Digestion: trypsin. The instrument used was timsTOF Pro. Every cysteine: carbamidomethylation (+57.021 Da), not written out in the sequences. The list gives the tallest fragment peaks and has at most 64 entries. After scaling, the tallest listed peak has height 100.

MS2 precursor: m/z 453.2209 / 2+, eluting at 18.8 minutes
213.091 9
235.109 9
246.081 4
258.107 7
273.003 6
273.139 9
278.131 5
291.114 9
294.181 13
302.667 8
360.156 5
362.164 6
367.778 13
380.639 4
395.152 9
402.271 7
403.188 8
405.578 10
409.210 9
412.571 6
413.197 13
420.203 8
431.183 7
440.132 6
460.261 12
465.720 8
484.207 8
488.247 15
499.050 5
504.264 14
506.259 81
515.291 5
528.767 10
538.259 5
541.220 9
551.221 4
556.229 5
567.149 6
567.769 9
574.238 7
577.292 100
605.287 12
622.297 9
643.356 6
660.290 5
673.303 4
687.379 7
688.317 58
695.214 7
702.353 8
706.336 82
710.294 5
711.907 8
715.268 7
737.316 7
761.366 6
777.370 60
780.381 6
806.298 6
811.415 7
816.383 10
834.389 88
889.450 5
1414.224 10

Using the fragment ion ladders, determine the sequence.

For the precursor at m/z 453.2209 in charge state 2+, the neutral mass is 904.427 Da.

From the C-terminus, the y series, with water plus one proton (19.018) as its origin:
y2 294.181: +275.163 = a gap that may be F + K (this step gives no order)
y3 409.210: +115.029 = D
y4 506.259: +97.049 = P
y5 577.292: +71.033 = A
y6 706.336: +129.044 = E
y7 777.370: +71.034 = A
y8 834.389: +57.019 = G
Difference between MH+ and the last y ion: 71.05 = A

These steps get as far as AGAEAPD{275.163}, leaving the gaps open.

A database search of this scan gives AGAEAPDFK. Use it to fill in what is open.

The gap of 275.163 is FK, calculated 275.163.
The whole peptide comes to 904.429 Da, against 904.427 measured.

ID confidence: 99%
Peak annotations: internal GAE = 258.107 | y2 = 294.181 | internal PDF = 360.156 | y3 = 409.210 | y4-18 = 488.247 | y4 = 506.259 | y5 = 577.292 | y6-18 = 688.317 | y6 = 706.336 | y7 = 777.370 | y8-18 = 816.383 | y8 = 834.389